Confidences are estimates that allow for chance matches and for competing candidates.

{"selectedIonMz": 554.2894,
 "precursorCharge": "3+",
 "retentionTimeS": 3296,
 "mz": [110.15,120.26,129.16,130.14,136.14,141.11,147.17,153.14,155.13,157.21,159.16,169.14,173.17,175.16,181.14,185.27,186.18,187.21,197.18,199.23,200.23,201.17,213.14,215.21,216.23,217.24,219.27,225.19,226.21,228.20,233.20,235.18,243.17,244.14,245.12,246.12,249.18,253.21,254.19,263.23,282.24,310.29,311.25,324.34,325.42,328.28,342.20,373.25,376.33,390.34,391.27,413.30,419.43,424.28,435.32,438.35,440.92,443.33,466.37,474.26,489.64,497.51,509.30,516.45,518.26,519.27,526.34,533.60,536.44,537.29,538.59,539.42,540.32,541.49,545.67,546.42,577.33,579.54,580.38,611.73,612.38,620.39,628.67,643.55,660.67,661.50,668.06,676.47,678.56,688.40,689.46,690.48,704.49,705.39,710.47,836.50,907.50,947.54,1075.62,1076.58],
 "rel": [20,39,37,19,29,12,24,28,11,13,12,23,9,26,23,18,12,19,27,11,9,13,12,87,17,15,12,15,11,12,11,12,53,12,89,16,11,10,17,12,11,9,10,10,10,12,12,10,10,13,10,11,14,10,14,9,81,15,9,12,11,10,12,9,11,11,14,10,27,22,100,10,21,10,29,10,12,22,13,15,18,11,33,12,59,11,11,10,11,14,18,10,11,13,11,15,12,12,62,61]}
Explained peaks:
* 120.26 = imm F
* 129.16 = y1-H2O
* 147.17 = y1
* 215.21 = a2
* 225.19 = b2-H2O
* 243.17 = b2
* 342.20 = b3
* 440.92 = y12+++
* 538.59 = y10++
* 628.67 = b11++
* 660.67 = y12++
* 907.50 = y8
* 1075.62 = y10
Peptide matches:
#1 EIVPM[Oxidation]PAFTRPAGMK (0.90)
#2 EIVPMPAFTRPAGM[Oxidation]K (0.05)
The fragments leave the site open.
Monoisotopic mass: 1659.8477 Da | Mass error: -0.8 ppm | Intensity explained: 32% | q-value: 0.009

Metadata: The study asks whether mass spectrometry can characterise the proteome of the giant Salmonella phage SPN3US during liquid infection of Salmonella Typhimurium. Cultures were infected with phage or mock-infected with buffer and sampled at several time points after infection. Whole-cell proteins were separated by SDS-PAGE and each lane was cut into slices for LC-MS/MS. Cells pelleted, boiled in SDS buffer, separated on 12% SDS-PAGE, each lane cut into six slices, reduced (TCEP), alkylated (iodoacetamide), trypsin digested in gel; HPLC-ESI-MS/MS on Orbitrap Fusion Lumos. Sample conditions: organism: Salmonella enterica serovar Typhimurium; material: cells; medium: M9CA medium with glucose. Digestion: trypsin. Measured on Orbitrap Fusion Lumos. Fragment masses are of low resolution, good to about 0.5 m/z.